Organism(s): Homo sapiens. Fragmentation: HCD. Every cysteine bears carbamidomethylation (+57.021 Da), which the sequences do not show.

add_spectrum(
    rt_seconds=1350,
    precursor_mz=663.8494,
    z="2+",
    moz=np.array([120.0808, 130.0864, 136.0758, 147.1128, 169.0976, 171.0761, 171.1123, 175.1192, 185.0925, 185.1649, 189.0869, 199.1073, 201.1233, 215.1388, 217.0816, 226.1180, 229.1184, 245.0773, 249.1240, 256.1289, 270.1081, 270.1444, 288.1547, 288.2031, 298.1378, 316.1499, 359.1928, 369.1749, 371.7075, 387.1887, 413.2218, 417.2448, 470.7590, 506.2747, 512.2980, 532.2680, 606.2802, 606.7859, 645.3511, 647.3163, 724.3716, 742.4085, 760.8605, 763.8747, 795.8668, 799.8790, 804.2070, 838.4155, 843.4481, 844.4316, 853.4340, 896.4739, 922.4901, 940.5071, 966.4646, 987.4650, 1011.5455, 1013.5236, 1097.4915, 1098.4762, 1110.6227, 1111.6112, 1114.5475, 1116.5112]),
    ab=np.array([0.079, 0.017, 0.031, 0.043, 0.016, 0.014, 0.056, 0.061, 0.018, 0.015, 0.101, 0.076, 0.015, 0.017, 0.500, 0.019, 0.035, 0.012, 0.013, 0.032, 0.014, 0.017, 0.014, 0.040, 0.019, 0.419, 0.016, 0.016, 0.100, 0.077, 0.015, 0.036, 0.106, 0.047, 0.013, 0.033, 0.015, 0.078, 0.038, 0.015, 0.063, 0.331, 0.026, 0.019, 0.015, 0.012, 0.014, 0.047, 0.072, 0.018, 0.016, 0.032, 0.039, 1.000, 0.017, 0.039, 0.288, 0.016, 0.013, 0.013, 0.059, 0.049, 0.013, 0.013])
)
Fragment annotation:
y1	175.1192
y2	288.2031
y3	417.2448
y4	532.2680
y5	645.3511
y6	742.4085
y6++	371.7075
y7	843.4481
y8	940.5071
y8++	470.7590
y9	1011.5455
y9++	506.2747
y10	1110.6227
b2	217.0816
b3	316.1499
b4	387.1887
y7-H2O++	413.2218
y8-H2O	922.4901
b3-H2O	298.1378
b4-H2O	369.1749
a2	189.0869
a3	288.1547
a4	359.1928
int. AP	169.0976
int. VA	171.1123
int. PT	199.1073
int. EV-CO	201.1233
int. EV	229.1184
int. DE	245.0773
int. APT	270.1444
Proposed sequence: SEVAPTPLDELR (99%)
Modified residues: none
Calculated mass: 1325.6827 Da
Mass error: +1.2 ppm
From protein: 1-phosphatidylinositol 4,5-bisphosphate phosphodiesterase beta-3 (PLCB3, Q01970)
Residues: 947-958
Species: Homo sapiens
Neutral mass: 1325.684 Da